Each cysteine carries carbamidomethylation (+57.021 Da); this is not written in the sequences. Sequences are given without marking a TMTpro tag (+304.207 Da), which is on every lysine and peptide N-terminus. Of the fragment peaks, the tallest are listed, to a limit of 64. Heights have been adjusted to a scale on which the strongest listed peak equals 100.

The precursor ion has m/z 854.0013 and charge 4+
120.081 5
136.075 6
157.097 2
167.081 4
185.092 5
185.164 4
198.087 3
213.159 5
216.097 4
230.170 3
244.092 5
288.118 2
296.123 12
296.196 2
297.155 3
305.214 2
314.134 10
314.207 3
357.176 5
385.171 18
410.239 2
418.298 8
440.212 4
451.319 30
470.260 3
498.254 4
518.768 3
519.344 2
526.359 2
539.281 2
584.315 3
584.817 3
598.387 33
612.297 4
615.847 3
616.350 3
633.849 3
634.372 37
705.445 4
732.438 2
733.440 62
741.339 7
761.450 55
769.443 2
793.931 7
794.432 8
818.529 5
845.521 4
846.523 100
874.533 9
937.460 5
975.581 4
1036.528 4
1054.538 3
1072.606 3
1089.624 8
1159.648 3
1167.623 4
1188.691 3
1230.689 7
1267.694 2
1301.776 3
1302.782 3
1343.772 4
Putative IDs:
  ITDVIPSEAINELTVLVLVNTIYFK (99%)
Modified residues: only the fixed ones
Theoretical neutral mass: 3411.9766 Da
Error: -0.1 ppm
From protein: Antithrombin-III (SERPINC1, P01008)
Position in protein: 230-254
Precursor neutral mass: 3411.976 Da
Ion assignments: {"y1+": 451.319, "y2+": 598.387, "y3+": 761.450, "y4+": 874.533, "y5+": 975.581, "y6+": 1089.624, "y7+": 1188.691, "y8+": 1301.776, "b1+": 418.298, "b2+": 519.344, "b3+": 634.372, "b4+": 733.440, "b5+": 846.523, "b8+": 1159.648, "b9+": 1230.689, "b10+": 1343.772, "y6-NH3+": 1072.606, "a4+": 705.445, "a5+": 818.529, "int PS-CO": 157.097, "int PS-H2O": 167.081, "int PS": 185.092, "int VI-CO": 185.164, "int NT-H2O": 198.087, "int VI": 213.159, "int NT": 216.097, "int NE": 244.092, "int SEA": 288.118, "int PSE-H2O": 296.123, "int LTV-H2O": 296.196, "int PSE": 314.134, "int LTV": 314.207, "int INE": 357.176, "int PSEA": 385.171, "int INEL": 470.260, "int PSEAI": 498.254, "int PSEAIN": 612.297, "immonium F": 120.081, "immonium Y": 136.075, "tag ion": 305.214, "y8+ isotope": 1302.782}

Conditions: Origin (species): Homo sapiens. Digested with trypsin. Spectra were acquired by HCD fragmentation; the instrument was Orbitrap Exploris 480.